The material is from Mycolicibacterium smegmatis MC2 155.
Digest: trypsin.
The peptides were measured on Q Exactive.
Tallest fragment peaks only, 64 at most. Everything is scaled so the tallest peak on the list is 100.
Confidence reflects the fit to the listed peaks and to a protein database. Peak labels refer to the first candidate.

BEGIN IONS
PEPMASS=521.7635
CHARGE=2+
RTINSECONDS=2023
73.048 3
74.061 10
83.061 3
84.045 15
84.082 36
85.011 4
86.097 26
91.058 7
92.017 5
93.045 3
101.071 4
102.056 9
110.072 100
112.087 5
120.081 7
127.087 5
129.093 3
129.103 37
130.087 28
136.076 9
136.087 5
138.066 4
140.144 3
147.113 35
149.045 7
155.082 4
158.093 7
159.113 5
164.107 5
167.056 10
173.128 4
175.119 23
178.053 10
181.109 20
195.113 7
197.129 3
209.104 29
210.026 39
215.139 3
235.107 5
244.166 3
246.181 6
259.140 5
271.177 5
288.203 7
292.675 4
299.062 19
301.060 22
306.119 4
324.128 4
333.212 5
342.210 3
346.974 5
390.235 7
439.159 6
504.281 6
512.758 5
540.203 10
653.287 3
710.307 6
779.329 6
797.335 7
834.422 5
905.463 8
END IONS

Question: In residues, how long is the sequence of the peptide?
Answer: 10 residues in total.

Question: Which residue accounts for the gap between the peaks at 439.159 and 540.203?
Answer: Subtraction gives 101.044, which matches the residue mass of threonine (T) (101.048).

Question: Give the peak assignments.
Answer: 147.11 = y1 +K | 246.18 = y2 +V | 333.21 = y3 +S | 390.24 = y4 +G | 834.42 = y8 | 905.46 = y9 +A | 209.10 = b2 +HA | 324.13 = b3 +D | 439.16 = b4 +D | 540.20 = b5 +T | 653.29 = b6 +L | 710.31 = b7 +G | 797.34 = b8 +S | 129.10 = y1-H2O | 130.09 = y1-NH3 | 306.12 = b3-H2O | 779.33 = b8-H2O | 181.11 = a2 | 512.76 = p-H2O²⁺ | 197.13 = internal TL-H2O | 215.14 = internal TL | 74.06 = imm T | 84.08 = imm K-NH3 | 86.10 = imm L/I | 110.07 = imm H

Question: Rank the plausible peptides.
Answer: HADDTLGSVK 99%

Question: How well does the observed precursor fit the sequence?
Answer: By calculation the m/z is 521.7618, which means an error of +3.2 ppm.

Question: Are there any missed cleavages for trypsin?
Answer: It has none.

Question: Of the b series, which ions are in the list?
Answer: b2, b3, b4, b5, b6, b7 and b8.